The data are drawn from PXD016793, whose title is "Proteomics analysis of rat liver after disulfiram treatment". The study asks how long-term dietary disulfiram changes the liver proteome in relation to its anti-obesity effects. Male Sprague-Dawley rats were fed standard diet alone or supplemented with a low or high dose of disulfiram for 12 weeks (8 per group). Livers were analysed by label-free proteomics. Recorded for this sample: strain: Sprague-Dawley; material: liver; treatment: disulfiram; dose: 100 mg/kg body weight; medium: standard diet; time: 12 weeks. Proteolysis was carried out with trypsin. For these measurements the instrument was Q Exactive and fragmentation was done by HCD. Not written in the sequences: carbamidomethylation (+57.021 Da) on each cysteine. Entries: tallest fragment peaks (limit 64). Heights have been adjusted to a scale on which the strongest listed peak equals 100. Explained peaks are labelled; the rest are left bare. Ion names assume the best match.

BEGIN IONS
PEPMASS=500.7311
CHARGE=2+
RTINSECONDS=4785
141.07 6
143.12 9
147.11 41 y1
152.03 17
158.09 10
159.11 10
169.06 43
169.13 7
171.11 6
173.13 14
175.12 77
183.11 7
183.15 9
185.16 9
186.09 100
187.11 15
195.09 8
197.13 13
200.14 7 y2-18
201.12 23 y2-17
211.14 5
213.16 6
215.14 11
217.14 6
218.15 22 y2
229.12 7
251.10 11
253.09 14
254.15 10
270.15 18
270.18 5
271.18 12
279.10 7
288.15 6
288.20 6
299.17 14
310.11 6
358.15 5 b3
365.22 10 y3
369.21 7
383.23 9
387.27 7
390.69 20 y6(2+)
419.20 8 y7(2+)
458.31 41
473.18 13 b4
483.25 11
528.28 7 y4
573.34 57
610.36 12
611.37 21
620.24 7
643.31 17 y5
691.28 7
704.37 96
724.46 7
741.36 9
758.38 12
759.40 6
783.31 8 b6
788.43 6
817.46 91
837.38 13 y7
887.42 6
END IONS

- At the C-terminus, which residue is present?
  Residue: lysine (K).

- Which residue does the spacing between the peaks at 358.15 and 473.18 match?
  The residue mass of aspartate (D) is 115.03, which matches the gap of 115.03.

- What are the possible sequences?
    YGHDYFAK: 0.99

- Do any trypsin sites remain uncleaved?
  The peptide contains none.

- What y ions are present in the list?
  y1, y2, y3, y4, y5, y6 and y7.

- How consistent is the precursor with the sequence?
  m/z (calc) = 500.7298; error = +2.6 ppm.

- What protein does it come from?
  Biphenyl hydrolase like (Bphl, F7FBS0), residues 197 to 204.